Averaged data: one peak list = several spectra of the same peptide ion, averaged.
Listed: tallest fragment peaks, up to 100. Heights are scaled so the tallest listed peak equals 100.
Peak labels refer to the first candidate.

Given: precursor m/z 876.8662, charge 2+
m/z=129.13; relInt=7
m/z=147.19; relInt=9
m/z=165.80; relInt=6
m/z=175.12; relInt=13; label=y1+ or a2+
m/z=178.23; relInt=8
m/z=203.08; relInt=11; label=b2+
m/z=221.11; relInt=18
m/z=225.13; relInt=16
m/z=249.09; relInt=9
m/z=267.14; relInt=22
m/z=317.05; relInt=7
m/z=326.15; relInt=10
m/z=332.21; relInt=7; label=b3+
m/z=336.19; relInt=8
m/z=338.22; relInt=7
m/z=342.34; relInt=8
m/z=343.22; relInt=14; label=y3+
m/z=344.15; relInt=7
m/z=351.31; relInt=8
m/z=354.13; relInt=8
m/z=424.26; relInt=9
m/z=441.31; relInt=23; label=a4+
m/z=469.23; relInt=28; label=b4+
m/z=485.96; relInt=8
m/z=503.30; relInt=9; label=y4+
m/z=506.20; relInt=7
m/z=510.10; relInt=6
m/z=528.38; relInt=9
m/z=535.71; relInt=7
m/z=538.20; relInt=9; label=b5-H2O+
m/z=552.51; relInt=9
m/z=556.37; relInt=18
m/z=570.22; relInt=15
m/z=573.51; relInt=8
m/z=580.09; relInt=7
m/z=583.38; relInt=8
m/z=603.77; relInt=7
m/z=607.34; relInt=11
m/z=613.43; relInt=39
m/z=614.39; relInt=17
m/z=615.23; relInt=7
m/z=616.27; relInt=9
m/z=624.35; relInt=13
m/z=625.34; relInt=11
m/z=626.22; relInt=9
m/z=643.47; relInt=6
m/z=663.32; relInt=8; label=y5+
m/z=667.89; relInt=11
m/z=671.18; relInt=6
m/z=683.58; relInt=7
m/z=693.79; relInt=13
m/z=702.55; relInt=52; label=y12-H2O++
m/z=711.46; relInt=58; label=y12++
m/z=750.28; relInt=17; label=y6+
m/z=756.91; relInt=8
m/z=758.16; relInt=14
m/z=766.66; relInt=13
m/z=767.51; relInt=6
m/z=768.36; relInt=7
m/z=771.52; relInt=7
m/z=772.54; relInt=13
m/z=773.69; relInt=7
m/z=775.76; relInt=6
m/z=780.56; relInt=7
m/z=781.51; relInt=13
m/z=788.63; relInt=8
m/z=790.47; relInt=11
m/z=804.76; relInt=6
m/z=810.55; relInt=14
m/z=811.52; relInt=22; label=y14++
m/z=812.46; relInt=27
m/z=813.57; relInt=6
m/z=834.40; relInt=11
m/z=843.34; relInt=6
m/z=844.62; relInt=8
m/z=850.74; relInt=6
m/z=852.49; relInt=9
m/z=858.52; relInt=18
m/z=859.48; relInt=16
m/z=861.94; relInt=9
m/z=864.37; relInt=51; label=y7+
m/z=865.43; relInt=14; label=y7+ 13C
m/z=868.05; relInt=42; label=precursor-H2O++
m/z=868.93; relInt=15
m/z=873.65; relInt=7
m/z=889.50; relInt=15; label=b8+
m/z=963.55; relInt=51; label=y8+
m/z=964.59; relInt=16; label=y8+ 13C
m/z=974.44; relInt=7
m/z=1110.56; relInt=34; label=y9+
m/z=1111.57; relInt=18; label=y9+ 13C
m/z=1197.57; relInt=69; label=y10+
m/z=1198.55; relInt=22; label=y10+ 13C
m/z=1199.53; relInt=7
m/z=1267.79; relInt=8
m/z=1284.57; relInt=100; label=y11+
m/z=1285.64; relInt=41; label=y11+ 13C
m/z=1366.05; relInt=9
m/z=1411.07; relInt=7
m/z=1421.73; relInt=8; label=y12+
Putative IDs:
- MAEHSSFVNSC[Carbamidomethyl]C[Carbamidomethyl]PAR: 0.99
PTMs: carbamidomethylation on C11 and carbamidomethylation on C12 | Elemental formula: C70H109N23O24S3 | Theoretical neutral mass: 1751.7178 Da | Share of listed intensity explained: 50% | Bonds covered: 12 of 14

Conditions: The biological source of the sample is Zea mays. Precursor fragmentation: HCD. The fragment scans are low resolution (about ±0.5 m/z).